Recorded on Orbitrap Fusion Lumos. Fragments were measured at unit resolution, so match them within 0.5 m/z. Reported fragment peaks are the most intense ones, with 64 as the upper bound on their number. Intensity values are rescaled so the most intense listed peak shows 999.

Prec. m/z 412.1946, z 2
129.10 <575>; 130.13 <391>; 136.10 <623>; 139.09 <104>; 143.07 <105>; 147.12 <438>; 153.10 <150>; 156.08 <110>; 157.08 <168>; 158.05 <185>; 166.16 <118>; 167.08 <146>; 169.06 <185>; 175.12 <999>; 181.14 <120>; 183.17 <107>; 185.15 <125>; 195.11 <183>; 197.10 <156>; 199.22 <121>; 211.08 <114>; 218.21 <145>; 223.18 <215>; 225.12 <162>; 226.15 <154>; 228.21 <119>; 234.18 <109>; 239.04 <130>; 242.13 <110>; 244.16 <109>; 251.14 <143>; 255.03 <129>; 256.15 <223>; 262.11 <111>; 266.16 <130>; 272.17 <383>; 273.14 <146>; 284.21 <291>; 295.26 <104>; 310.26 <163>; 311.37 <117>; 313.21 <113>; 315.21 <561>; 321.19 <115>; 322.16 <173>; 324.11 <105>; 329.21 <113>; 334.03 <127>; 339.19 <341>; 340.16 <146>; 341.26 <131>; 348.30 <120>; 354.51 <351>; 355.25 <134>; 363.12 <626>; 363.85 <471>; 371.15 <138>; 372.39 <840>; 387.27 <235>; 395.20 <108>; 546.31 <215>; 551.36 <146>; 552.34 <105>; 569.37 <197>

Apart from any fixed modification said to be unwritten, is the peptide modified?
Yes (phosphorylation on T7).

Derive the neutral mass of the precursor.
The calculation (m/z − 1.00728) × 2 returns 822.375 Da.

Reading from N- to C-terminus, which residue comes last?
R, arginine.

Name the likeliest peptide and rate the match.
KAGPGGT(ph)R (confidence 98%)

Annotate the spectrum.
157.08 y1-H2O, 175.12 y1, 183.17 b2-NH3, 315.21 y3-H3PO4, 363.12 p-H3PO4 2+, 551.36 b7-H3PO4

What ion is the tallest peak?
m/z 175.12 represents y1, namely the last residue (R), charge 1+.